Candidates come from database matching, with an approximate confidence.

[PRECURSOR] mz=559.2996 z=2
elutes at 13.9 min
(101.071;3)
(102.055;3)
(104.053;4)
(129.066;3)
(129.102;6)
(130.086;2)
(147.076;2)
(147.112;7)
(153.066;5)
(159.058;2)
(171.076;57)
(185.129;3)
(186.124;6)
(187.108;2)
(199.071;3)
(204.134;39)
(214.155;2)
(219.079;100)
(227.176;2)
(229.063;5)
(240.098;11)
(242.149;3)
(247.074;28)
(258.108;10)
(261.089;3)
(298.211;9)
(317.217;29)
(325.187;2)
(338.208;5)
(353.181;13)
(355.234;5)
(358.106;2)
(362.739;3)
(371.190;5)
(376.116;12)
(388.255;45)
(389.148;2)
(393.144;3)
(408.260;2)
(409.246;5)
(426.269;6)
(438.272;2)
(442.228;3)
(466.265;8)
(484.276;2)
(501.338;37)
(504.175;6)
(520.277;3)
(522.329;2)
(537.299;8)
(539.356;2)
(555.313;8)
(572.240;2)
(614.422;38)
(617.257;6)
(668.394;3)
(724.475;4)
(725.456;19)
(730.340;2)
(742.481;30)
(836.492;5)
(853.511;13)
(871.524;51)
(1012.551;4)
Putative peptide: DMEQLLALGK [near certain, 99%]
Chemical formula: C48H84N12O16S | Calculated mass: 1116.5849 Da | Mass error: -0.2 ppm | Matched intensity: 80% | Observed mass: 1116.585 Da | Stretches of unproven order: D1-M2
Explained peaks: y1 (147.112), y2 (204.134), y3 (317.217), y4 (388.255), y5 (501.338), y6 (614.422), y7 (742.481), y8 (871.524), b2 (247.074), b3 (376.116), b4 (504.175), b5 (617.257), b6 (730.340), y1-H2O (129.102), y1-NH3 (130.086), y2-H2O (186.124), y2-NH3 (187.108), y7-NH3 (725.456), y8-H2O (853.511), b2-H2O (229.063), b3-H2O (358.106), a2 (219.079), internal-LA (185.129), internal-QL-CO (214.155), internal-LL (227.176), internal-EQ-H2O (240.098), internal-QL (242.149), internal-EQ (258.108), internal-ME (261.089), internal-LLA (298.211), internal-EQL-H2O (353.181), internal-QLL (355.234), internal-EQL (371.190), internal-MEQ (389.148), internal-QLLA (426.269), internal-EQLL (484.276), imm Q (101.071), imm E (102.055), imm M (104.053)

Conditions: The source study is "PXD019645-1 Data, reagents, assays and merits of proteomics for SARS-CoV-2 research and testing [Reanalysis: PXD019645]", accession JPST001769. Proteins were cut into peptides with trypsin. The instrument in this experiment was Orbitrap Fusion Lumos.